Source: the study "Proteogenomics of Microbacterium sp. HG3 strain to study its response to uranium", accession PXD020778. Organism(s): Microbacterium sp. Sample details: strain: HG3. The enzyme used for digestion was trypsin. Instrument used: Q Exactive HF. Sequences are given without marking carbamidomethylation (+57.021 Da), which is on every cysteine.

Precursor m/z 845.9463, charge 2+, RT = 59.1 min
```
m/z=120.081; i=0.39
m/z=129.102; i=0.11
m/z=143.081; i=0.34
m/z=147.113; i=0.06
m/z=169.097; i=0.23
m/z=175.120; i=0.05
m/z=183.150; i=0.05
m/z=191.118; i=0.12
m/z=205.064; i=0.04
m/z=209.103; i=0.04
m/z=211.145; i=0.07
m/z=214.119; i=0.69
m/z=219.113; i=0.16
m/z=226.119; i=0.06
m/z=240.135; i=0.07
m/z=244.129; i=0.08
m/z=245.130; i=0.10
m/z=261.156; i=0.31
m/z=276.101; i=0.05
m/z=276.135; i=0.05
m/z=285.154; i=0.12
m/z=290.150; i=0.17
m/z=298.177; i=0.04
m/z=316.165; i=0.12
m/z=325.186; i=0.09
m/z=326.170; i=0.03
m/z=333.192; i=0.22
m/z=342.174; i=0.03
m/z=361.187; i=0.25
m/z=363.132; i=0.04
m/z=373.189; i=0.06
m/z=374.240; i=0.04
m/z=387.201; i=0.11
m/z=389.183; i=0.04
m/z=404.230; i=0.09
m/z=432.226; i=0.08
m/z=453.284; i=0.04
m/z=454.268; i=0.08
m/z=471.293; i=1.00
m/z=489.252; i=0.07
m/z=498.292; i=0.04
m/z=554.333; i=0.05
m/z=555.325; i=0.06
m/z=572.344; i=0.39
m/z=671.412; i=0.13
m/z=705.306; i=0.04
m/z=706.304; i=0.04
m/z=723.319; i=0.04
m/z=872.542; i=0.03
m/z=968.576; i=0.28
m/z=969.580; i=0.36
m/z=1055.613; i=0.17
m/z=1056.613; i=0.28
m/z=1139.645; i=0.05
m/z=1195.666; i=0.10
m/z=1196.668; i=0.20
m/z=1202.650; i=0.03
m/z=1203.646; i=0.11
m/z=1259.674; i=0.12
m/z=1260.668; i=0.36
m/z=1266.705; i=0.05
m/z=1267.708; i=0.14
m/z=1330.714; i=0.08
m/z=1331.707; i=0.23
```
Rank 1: AAAFAGM[Oxidation]SPSIVTPLNK
Probability: 0.99
Matched intensity: 69%
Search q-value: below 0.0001
Neutral mass: 1689.878 Da
Order not fixed by the main ion series: P9-I11
Peak assignments:
471.293 → y4+
214.119 → b3+
120.081 → F immonium
572.344 → y5+
143.081 → b2+
261.156 → y2+
968.576 → y9+
361.187 → b4+
333.192 → a4+
290.150 → AAF internal
1055.613 → y10+
219.113 → AF internal
671.412 → y6+
191.118 → AF-CO internal
1259.674 → y12+
129.102 → y1-H2O+
1195.666 → y12-CH4SO+
404.230 → a5+
325.186 → PLN internal
432.226 → b5+
1330.714 → y13+
244.129 → y2-NH3+
454.268 → y4-NH3+
211.145 → PL internal
489.252 → b6+
147.113 → y1+
555.325 → y5-NH3+
276.135 → FAG internal
276.101 → AGM[Oxidation] internal
554.333 → y5-H2O+
183.150 → PL-CO internal
1266.705 → y13-CH4SO+
723.319 → b8+
453.284 → y4-H2O+
374.240 → y3+
298.177 → PSI internal
498.292 → PSIVT internal
205.064 → GM[Oxidation] internal
705.306 → b8-H2O+
363.132 → AGM[Oxidation]S internal
1202.650 → y11+